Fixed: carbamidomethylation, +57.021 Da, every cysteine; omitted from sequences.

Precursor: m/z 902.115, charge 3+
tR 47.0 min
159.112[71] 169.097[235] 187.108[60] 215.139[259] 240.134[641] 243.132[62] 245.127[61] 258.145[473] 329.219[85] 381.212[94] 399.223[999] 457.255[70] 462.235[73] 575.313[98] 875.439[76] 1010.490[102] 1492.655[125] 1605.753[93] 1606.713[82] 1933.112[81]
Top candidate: VSAVLTNGPFILNLDCDHYINNSK
Posterior probability: 90%
Molecular formula: C119H186N32O38S
Monoisotopic mass: 2703.3327 Da
Bonds covered: 8 of 23
Precursor neutral mass: 2703.323 Da
Peak annotations:
* 159.112 = a_2+
* 169.097 = b_2-H2O+
* 187.108 = b_2+
* 215.139 = LT internal
* 240.134 = b_3-H2O+
* 245.127 = PF internal
* 258.145 = b_3+
* 462.235 = y_4+
* 575.313 = y_5+
* 875.439 = y_7+
* 1010.490 = y_17++
* 1492.655 = y_12+
* 1605.753 = y_13+

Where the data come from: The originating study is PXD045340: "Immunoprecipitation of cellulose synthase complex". Organism(s): Arabidopsis thaliana. The sample: material: seedlings; genotype: expressing LTi6b-GFP; treatment: control bait LTi6b-GFP; time: 10 days old; extract: GFP-Trap immunoprecipitation, on-bead trypsin digest. Proteins were cut into peptides with trypsin. MS instrument: Q Exactive | fragmentation: HCD.